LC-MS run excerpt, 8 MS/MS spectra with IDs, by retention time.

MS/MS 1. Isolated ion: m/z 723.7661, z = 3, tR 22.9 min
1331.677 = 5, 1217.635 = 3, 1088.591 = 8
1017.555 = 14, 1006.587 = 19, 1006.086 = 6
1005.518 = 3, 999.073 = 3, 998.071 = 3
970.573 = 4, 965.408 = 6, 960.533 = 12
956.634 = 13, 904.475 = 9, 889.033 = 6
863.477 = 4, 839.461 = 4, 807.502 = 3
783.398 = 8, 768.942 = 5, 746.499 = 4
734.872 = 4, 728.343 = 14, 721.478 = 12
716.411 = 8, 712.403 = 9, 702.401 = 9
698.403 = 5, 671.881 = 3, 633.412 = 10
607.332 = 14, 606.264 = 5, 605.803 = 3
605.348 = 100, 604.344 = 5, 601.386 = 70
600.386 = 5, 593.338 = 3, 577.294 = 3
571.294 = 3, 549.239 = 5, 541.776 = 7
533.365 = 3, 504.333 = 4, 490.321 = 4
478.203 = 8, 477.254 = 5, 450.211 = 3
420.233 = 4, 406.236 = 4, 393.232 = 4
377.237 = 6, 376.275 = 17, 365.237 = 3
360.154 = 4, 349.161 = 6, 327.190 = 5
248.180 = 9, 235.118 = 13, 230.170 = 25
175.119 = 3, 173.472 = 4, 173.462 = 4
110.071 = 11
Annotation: 376.275 -> y1 +K[TMT6plex], 633.412 -> y4 +GSI, 746.499 -> y5 +I, 956.634 -> y7 +PL, 721.478 -> y9++ +QK[TMT6plex], 807.502 -> y11++ +GD, 889.033 -> y12++ +Y, 393.232 -> b1 +[TMT6plex]-Y, 728.343 -> b4 +YGD, 607.332 -> b6++ +QK[TMT6plex], 712.403 -> b8++ +PL, 768.942 -> b9++ +I, 365.237 -> a1, 230.170 -> tag ion
Proposed sequence: [TMT6plex]-YYGDQK[TMT6plex]PLIGSIK[TMT6plex] [high, 99%]
Probably mixed in: [TMT6plex]-FIDPHNEAGPFDPQK[TMT6plex]/3 at m/z 724.05, with 490.321 -> b2, 504.333 -> y2, 601.386 -> y3, 605.348 -> b3, 702.401 -> b4, 716.411 -> y4, 839.461 -> b5, 863.477 -> y5, 960.533 -> y6, 1017.555 -> y7, 1088.591 -> y8, 1217.635 -> y9, 1331.677 -> y10

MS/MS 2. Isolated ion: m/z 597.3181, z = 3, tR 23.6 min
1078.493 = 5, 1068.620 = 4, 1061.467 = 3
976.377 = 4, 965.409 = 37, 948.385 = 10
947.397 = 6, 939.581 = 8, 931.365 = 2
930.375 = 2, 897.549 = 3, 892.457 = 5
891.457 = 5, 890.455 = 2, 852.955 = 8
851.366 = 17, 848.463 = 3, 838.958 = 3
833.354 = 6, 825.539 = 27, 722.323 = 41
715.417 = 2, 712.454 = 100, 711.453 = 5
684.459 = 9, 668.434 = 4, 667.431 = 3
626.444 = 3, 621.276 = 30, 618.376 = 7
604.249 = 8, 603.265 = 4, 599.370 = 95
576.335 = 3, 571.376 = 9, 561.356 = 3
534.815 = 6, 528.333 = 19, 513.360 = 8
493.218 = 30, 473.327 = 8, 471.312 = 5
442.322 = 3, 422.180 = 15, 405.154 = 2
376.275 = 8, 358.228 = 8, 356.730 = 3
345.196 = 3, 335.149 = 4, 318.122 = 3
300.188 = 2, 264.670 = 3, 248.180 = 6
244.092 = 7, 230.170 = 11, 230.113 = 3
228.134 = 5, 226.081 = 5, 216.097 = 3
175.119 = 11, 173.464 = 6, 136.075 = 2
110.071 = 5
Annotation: 175.119 -> y1 +R, 335.149 -> y2 +C[Carbamidomethyl], 422.180 -> y3 +S, 493.218 -> y4 +A, 621.276 -> y5 +Q, 722.323 -> y6 +T, 851.366 -> y7 +E, 965.409 -> y8 +N, 1078.493 -> y9 +L, 358.228 -> b1 +[TMT6plex]-Q, 471.312 -> b2 +L, 528.333 -> b3 +G, 599.370 -> b4 +A, 712.454 -> b5 +L, 825.539 -> b6 +L, 939.581 -> b7 +N, 1068.620 -> b8 +E, 318.122 -> y2-NH3, 405.154 -> y3-NH3, 603.265 -> y5-H2O, 604.249 -> y5-NH3, 833.354 -> y7-H2O, 947.397 -> y8-H2O, 948.385 -> y8-NH3, 1061.467 -> y9-NH3, 571.376 -> a4, 684.459 -> a5, 216.097 -> internal-NE-CO, 226.081 -> internal-NE-H2O, 228.134 -> internal-LN, 230.113 -> internal-TQ, 244.092 -> internal-NE, 230.170 -> tag ion
Proposed sequence: [TMT6plex]-QLGALLNETQASC[Carbamidomethyl]R [high, 99%]

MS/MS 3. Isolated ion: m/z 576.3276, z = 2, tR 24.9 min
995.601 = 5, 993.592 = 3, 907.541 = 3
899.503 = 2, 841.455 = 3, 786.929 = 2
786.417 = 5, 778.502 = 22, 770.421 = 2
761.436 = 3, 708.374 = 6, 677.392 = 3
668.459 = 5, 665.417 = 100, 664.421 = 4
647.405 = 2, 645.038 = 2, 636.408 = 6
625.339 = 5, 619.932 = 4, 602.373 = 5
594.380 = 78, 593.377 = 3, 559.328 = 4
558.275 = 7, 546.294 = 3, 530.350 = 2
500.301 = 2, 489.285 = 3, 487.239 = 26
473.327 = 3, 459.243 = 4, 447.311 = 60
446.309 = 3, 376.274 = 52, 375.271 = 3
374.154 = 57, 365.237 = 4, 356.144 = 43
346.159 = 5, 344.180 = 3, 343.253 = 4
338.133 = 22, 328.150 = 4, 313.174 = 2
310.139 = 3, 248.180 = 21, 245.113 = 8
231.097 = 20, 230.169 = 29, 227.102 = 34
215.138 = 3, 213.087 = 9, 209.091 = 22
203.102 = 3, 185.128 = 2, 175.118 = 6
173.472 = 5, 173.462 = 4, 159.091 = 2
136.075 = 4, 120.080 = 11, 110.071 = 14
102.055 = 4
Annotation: 376.274 -> y1 +K[TMT6plex], 447.311 -> y2 +A, 594.380 -> y3 +F, 665.417 -> y4 +A, 778.502 -> y5 +I, 907.541 -> y6 +E, 245.113 -> b2 +[Acetyl]-TT, 374.154 -> b3 +E, 487.239 -> b4 +I, 558.275 -> b5 +A, 647.405 -> y4-H2O, 227.102 -> b2-H2O, 356.144 -> b3-H2O, 346.159 -> a3, 459.243 -> a4, 185.128 -> internal-IA, 203.102 -> internal-TE-CO, 213.087 -> internal-TE-H2O, 231.097 -> internal-TE, 344.180 -> internal-TEI, 102.055 -> immonium E, 120.080 -> immonium F, 230.169 -> tag ion
Proposed sequence: [Acetyl]-TTEIAFAK[TMT6plex] [high, 99%]

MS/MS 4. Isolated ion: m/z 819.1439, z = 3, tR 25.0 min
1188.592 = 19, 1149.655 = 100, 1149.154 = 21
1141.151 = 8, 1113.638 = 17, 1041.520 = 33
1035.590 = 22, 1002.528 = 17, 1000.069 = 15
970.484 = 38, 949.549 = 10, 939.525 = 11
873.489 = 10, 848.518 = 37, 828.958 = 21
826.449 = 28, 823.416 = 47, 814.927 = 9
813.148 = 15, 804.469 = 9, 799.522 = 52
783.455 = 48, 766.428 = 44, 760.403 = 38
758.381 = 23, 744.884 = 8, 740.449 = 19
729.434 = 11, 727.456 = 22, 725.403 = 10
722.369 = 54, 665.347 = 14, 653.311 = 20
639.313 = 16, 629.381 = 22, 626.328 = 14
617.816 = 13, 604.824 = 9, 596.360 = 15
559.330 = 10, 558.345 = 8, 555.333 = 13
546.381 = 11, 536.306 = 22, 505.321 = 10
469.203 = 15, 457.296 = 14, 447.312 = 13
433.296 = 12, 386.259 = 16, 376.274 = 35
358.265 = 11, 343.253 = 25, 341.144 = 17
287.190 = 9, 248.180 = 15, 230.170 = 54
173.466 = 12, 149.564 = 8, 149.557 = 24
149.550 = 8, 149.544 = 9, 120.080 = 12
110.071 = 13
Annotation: 376.274 -> y1 +K[TMT6plex], 447.312 -> y2 +A, 546.381 -> y3 +V, 799.522 -> y6 +PGV, 727.456 -> y12++, 848.518 -> y14++ +IE, 949.549 -> y16++ +SD, 1000.069 -> y17++ +T, 1035.590 -> y18++ +A, 287.190 -> b1 +[TMT6plex]-G, 386.259 -> b2 +V, 457.296 -> b3 +A, 558.345 -> b4 +T, 760.403 -> b6 +SD, 873.489 -> b7 +I, 1002.528 -> b8 +E, 828.958 -> b14++, 783.455 -> y13-NH3++, 358.265 -> a2, 813.148 -> precursor-H2O+++, 230.170 -> tag ion
Proposed sequence: [TMT6plex]-GVATSDIESQLGLRPGVVAK[TMT6plex] [high, 99%]

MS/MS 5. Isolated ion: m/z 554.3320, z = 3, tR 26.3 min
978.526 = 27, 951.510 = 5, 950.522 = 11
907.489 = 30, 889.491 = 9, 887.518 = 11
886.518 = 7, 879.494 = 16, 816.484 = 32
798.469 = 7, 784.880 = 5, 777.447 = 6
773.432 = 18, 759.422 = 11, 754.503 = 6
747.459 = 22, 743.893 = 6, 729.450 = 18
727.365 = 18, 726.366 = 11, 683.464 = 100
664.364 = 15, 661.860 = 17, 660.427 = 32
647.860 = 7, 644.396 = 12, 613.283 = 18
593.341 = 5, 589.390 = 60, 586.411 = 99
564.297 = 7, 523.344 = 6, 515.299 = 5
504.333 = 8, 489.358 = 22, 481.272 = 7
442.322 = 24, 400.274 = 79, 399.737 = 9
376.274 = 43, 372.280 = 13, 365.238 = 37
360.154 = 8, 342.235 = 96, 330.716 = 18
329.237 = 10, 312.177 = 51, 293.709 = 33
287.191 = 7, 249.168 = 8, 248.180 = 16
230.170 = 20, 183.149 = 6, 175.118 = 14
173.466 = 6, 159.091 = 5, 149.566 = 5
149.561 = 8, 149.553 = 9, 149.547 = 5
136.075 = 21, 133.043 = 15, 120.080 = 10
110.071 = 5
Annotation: 376.274 -> y1 +K[TMT6plex], 489.358 -> y2 +I, 586.411 -> y3 +P, 293.709 -> y3++, 683.464 -> y4 +P, 342.235 -> y4++, 754.503 -> y5 +A, 329.237 -> b1 +[TMT6plex]-V, 442.322 -> b2 +I, 589.390 -> b3 +F, 660.427 -> b4 +A, 747.459 -> b5 +S, 907.489 -> b6 +C[Carbamidomethyl], 978.526 -> b7 +A, 729.450 -> b5-H2O, 879.494 -> a6, 120.080 -> immonium F, 133.043 -> immonium C(cam), 230.170 -> tag ion
Proposed sequence: [TMT6plex]-VIFASC[Carbamidomethyl]APPIK[TMT6plex] [high, 99%]

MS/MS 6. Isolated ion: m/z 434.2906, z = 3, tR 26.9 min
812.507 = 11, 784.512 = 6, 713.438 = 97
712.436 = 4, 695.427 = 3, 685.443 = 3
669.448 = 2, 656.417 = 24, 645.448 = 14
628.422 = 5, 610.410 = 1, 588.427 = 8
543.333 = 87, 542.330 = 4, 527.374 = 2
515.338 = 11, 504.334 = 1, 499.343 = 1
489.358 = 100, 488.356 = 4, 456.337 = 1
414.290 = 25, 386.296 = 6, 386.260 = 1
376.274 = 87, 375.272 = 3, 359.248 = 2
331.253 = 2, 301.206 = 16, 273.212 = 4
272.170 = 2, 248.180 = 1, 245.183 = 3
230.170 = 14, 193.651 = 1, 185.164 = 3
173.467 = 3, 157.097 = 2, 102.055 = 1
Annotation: 376.274 -> y1 +K[TMT6plex], 489.358 -> y2 +L, 245.183 -> y2++, 588.427 -> y3 +V, 645.448 -> y4 +G, 301.206 -> b1 +[TMT6plex]-A, 414.290 -> b2 +I, 543.333 -> b3 +E, 656.417 -> b4 +L, 713.438 -> b5 +G, 812.507 -> b6 +V, 359.248 -> y1-NH3, 628.422 -> y4-NH3, 695.427 -> b5-H2O, 273.212 -> a1, 386.296 -> a2, 515.338 -> a3, 685.443 -> a5, 784.512 -> a6, 157.097 -> internal-GV, 102.055 -> immonium E, 230.170 -> tag ion
Proposed sequence: [TMT6plex]-AIELGVLK[TMT6plex] [high, 99%]

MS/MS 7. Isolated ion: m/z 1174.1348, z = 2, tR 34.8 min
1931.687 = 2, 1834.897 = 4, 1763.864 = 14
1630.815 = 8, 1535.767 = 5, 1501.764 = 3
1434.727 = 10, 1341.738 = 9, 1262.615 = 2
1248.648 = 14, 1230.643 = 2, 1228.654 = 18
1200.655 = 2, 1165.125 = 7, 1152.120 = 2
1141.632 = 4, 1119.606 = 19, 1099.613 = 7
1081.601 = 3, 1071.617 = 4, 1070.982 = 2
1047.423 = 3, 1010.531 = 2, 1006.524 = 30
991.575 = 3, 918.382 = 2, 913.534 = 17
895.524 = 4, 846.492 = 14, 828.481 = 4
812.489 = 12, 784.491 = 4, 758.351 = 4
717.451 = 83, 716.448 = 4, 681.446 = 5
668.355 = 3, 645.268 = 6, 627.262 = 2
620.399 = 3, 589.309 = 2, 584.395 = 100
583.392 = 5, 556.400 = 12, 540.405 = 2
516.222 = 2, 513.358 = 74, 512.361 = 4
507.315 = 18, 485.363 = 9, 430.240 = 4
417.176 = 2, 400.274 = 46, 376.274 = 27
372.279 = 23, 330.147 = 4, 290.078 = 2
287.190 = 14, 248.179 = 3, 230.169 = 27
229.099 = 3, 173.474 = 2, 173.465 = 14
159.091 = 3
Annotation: 376.274 -> y1 +K[TMT6plex], 507.315 -> y2 +M, 620.399 -> y3 +L, 717.451 -> y4 +P, 846.492 -> y5 +E, 1006.524 -> y6 +C[Carbamidomethyl], 1119.606 -> y7 +I, 1248.648 -> y8 +E, 1434.727 -> y9 +W, 1535.767 -> y10 +T, 1763.864 -> y12 +PM, 1834.897 -> y13 +A, 287.190 -> b1 +[TMT6plex]-G, 400.274 -> b2 +I, 513.358 -> b3 +L, 584.395 -> b4 +A, 681.446 -> b5 +P, 812.489 -> b6 +M, 913.534 -> b7 +T, 1099.613 -> b8 +W, 1228.654 -> b9 +E, 1341.738 -> b10 +I, 1501.764 -> b11 +C[Carbamidomethyl], 1630.815 -> b12 +E, 828.481 -> y5-H2O, 1230.643 -> y8-H2O, 895.524 -> b7-H2O, 1081.601 -> b8-H2O, 372.279 -> a2, 485.363 -> a3, 556.400 -> a4, 784.491 -> a6, 1071.617 -> a8, 1200.655 -> a9, 1165.125 -> precursor-H2O++, 229.099 -> internal-PM, 290.078 -> internal-C[Carbamidomethyl]E, 330.147 -> internal-PMT, 417.176 -> internal-TWE, 516.222 -> internal-PMTW, 645.268 -> internal-PMTWE, 758.351 -> internal-PMTWEI, 159.091 -> immonium W, 230.169 -> tag ion
Proposed sequence: [TMT6plex]-GILAPMTWEIC[Carbamidomethyl]EPLMK[TMT6plex] [high, 99%]

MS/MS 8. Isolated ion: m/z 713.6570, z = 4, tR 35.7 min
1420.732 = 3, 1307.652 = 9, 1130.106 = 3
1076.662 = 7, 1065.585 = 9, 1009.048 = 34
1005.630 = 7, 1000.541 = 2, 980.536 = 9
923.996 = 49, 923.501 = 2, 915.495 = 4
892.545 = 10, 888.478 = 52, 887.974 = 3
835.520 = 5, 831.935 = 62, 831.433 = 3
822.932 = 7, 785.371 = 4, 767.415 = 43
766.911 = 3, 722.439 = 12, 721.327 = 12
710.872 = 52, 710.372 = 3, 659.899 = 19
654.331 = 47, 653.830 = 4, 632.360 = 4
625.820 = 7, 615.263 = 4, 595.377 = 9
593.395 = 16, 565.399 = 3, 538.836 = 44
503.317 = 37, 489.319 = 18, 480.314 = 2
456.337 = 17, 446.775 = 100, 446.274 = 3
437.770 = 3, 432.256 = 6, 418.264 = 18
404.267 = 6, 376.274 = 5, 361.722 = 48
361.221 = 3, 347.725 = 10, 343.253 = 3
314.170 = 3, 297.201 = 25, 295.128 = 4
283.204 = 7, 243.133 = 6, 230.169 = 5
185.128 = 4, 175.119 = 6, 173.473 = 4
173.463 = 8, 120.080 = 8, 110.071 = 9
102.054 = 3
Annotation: 175.119 -> y1 +R, 432.256 -> y4 +GVT, 721.327 -> y6 +C[Carbamidomethyl]E, 625.820 -> y9++ +GK[TMT6plex]D, 1307.652 -> y10 +G, 654.331 -> y10++, 1420.732 -> y11 +I, 710.872 -> y11++, 767.415 -> y12++ +I, 831.935 -> y13++ +E, 888.478 -> y14++ +L, 923.996 -> y15++ +A, 980.536 -> y16++ +L, 1009.048 -> y17++ +G, 1065.585 -> y18++ +L, 1130.106 -> y19++ +E, 343.253 -> b1 +[TMT6plex]-L, 456.337 -> b2 +L, 593.395 -> b3 +H, 297.201 -> b3++, 722.439 -> b4 +E, 361.722 -> b4++, 835.520 -> b5 +L, 418.264 -> b5++, 892.545 -> b6 +G, 446.775 -> b6++, 1005.630 -> b7 +L, 503.317 -> b7++, 1076.662 -> b8 +A, 538.836 -> b8++, 595.377 -> b9++ +L, 659.899 -> b10++ +E, 822.932 -> y13-H2O++, 1000.541 -> y17-NH3++, 437.770 -> b6-H2O++, 565.399 -> a3, 185.128 -> internal-LA, 243.133 -> internal-EL, 314.170 -> internal-ALE, 102.054 -> immonium E, 110.071 -> immonium H, 230.169 -> tag ion
Proposed sequence: [TMT6plex]-LLHELGLALEIIGGK[TMT6plex]DC[Carbamidomethyl]EGVTR [high, 99%]

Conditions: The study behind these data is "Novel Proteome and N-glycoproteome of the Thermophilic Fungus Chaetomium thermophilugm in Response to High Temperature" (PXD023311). This sample is of Thermochaetoides thermophila origin. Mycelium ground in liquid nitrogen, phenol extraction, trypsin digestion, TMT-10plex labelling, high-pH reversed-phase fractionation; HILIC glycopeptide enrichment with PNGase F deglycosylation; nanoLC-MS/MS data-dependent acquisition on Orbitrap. Recorded for this sample: strain: CGMCC 3.17990; material: mycelium; medium: CCM medium; time: 3 days growth; temperature: 30, 50 and 55 °C mixed in one TMT set; fraction: 14. Protease used: trypsin. MS2 spectra: HCD, acquired on Q Exactive Plus.